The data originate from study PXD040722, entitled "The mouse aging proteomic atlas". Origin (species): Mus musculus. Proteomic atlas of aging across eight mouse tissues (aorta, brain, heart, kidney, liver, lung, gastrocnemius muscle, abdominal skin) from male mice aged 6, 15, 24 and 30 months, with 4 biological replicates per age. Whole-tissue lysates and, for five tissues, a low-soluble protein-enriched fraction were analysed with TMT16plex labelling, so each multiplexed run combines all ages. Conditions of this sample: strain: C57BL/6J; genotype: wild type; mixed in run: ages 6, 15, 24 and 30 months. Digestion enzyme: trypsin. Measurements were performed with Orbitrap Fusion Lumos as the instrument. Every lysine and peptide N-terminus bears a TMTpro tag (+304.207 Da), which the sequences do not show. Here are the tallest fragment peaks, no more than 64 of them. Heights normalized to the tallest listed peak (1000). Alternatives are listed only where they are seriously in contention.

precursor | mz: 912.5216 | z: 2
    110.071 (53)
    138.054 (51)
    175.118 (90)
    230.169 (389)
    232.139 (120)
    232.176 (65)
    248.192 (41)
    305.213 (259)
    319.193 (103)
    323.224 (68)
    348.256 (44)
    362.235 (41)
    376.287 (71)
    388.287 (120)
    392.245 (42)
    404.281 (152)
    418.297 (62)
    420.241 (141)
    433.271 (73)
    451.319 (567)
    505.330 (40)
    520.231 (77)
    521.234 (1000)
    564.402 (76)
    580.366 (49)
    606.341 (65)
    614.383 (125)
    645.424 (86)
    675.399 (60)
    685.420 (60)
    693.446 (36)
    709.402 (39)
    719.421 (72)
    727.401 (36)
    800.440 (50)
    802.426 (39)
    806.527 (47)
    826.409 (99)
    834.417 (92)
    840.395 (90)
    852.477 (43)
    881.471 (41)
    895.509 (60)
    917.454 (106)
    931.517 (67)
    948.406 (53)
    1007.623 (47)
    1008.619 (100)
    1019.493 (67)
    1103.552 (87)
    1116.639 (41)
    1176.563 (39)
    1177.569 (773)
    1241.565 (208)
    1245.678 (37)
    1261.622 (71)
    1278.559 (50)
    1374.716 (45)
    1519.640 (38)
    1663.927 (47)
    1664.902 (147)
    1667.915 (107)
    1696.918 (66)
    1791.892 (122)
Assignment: GALEQQLAEEK
Confidence: fairly confident, 90%
Alternative assignments: none close
Elemental formula: C67[13C]14H136N16[15N]4O26; Precursor mass error: +0.0 ppm; Explained intensity: 16%; Cleavages seen: 7 of 10; Protein: E3 ubiquitin-protein ligase RNF10 (Rnf10, Q3UIW5); Residues: 350-360; Taxon: Mus musculus; Residues the ladder does not order: L3-E4, L7-A8
Marked peaks: [(451.319, "y_1+"), (580.366, "y_2+"), (709.402, "y_3+"), (362.235, "b_1+"), (433.271, "b_2+"), (675.399, "b_4+"), (931.517, "b_6+"), (305.213, "intact tag")]